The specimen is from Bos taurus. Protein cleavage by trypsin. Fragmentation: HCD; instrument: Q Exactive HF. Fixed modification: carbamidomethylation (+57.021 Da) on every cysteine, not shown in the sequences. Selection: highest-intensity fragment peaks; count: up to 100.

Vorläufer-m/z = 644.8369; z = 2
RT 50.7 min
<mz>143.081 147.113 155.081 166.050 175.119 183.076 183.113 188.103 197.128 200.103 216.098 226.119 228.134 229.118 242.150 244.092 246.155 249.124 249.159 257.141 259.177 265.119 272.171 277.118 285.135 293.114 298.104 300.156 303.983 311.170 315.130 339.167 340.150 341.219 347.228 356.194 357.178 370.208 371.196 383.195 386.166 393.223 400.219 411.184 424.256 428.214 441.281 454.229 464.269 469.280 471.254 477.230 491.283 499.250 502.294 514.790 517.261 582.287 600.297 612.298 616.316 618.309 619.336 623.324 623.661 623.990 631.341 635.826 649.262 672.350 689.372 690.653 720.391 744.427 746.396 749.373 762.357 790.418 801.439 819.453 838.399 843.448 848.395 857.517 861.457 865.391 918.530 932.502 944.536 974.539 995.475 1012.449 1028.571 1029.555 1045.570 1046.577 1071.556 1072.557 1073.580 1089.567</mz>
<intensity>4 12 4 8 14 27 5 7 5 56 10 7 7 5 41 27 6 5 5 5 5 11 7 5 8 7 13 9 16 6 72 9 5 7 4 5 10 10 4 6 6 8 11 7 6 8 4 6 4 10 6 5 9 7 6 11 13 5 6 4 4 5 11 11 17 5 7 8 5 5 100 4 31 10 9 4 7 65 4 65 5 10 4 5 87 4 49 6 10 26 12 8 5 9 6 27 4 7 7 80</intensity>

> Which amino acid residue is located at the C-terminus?
Arginine (R).

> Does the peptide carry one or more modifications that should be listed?
No, there is none to report.

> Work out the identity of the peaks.
  175.119 y1 +R
  246.155 y2 +A
  393.223 y3 +F
  689.372 y6 +PQA
  790.418 y7 +T
  861.457 y8 +A
  974.539 y9 +L
  1089.567 y10 +D
  200.103 b2 +AQ
  315.130 b3 +D
  428.214 b4 +L
  499.250 b5 +A
  600.297 b6 +T
  672.350 y6-NH3
  843.448 y8-H2O
  1071.556 y10-H2O
  183.076 b2-NH3
  298.104 b3-NH3
  411.184 b4-NH3
  582.287 b6-H2O
  400.219 a4
  471.254 a5
  635.826 p-H2O++
  216.098 internal QD-CO
  226.119 internal PQ
  229.118 internal DL
  244.092 internal QD
  300.156 internal DLA
  357.178 internal QDL

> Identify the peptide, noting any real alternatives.
AQDLATPQAFAR (99%)
Further peaks fit a co-eluting peptide: GAIQVVTQGSSLK/2 at m/z 644.37, with y1 147.113, b3 242.150, y3 347.228, b4 370.208, b5 469.280, y5 491.283, y6 619.336, y7 720.391, y8 819.453, y9 918.530, y10 1046.577